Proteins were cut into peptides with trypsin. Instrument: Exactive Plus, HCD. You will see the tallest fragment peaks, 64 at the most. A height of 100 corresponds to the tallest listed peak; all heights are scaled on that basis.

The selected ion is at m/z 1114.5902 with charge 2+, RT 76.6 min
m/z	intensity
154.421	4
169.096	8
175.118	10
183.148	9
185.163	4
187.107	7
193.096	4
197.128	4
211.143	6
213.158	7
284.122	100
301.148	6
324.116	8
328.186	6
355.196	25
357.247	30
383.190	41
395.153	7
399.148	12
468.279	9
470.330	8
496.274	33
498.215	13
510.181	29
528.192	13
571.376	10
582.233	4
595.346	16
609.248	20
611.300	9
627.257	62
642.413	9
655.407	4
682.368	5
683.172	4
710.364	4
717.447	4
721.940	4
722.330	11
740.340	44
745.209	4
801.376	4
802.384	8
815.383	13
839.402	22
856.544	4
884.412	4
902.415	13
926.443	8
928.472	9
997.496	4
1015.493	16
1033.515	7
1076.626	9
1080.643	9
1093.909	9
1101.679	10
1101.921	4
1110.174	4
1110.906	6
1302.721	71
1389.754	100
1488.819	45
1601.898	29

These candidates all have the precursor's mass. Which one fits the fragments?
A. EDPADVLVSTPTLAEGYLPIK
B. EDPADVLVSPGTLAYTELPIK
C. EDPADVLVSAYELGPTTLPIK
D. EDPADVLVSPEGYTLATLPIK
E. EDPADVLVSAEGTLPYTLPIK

Choose D, EDPADVLVSPEGYTLATLPIK.

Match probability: 99%
Labelled peaks:
- 1389.754: y13
- 284.122: internal-DPA
- 1302.721: y12
- 627.257: b6
- 1488.819: y14
- 740.340: b7
- 383.190: internal-PADV
- 496.274: internal-PADVL
- 357.247: y3
- 510.181: b5-H2O
- 1601.898: y15
- 839.402: b8
- 609.248: b6-H2O
- 528.192: b5
- 399.148: internal-DPAD
- 722.330: b7-H2O
- 571.376: y5
- 1076.626: y10
- 642.413: y6
- 183.148: internal-LP-CO
- 470.330: y4
- 169.096: internal-PA
- 324.116: b3-H2O
- 926.443: b9
- 395.153: b4-H2O
- 213.158: internal-VL
- 187.107: internal-VS
- 211.143: internal-LP
- 328.186: internal-DVL
- 856.544: y8
- 185.163: internal-VL-CO